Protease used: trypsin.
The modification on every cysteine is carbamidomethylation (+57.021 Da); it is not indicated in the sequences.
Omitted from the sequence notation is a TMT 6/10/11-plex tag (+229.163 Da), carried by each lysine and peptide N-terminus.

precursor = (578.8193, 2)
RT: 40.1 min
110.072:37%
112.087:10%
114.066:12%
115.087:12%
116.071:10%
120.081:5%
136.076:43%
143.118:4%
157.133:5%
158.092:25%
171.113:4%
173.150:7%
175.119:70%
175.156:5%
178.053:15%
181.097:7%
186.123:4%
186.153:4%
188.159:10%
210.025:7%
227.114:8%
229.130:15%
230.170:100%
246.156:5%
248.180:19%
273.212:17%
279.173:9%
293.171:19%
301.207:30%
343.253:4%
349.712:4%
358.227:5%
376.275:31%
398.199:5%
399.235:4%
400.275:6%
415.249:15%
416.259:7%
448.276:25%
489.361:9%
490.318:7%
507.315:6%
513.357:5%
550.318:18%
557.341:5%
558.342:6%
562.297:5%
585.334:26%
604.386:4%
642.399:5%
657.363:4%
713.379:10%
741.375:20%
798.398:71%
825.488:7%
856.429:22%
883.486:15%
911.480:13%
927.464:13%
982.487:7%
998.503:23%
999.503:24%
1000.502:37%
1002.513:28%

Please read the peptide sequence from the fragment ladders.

Precursor neutral mass is 1155.624 Da (m/z 578.8193, charge state 2+).

For the y series, read from the C-terminus and start from water plus a proton (19.018):
y1 175.119: +156.101 = R
y2 246.156: +71.037 = A
y4 416.259: +170.103 = tentatively A + V, or G + L/I, order unknown
y? 856.429: +440.170 = an unread stretch
Subtracting the last y ion from MH+: 300.20 = A with the terminal +229.16

b ladder (N-terminus first), start = proton (1.007):
b1 301.207: +300.200 = A with the terminal +229.16
b2 358.227: +57.020 = G
b3 415.249: +57.022 = G
b5 741.375: +326.126 = a mass that would fit Y + Y
b6 798.398: +57.023 = G
b7 911.480: +113.082 = L/I
End of the b ladder to MH+ - H2O: 227.14 = tentatively A + R, or L/I + N, or Q + V, order unknown

What the steps support is AGG<326.126>GLAR; they leave the rest open. L = Leu or Ile.

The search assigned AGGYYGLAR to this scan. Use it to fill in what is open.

326.126: YY, 326.127 by calculation
Whole peptide: calculated 1155.624 Da, measured 1155.624.

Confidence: 99%
Explained peaks: 112.087 is imm. R-NH3, 136.076 is imm. Y, 158.092 is y1-NH3, 175.119 is y1, 229.130 is y2-NH3, 230.170 is whole tag, 246.156 is y2, 273.212 is a1, 301.207 is b1, 358.227 is b2, 399.235 is y4-NH3, 415.249 is b3, 416.259 is y4, 562.297 is y5-NH3, 713.379 is a5, 741.375 is b5, 798.398 is b6, 856.429 is y8, 883.486 is a7, 911.480 is b7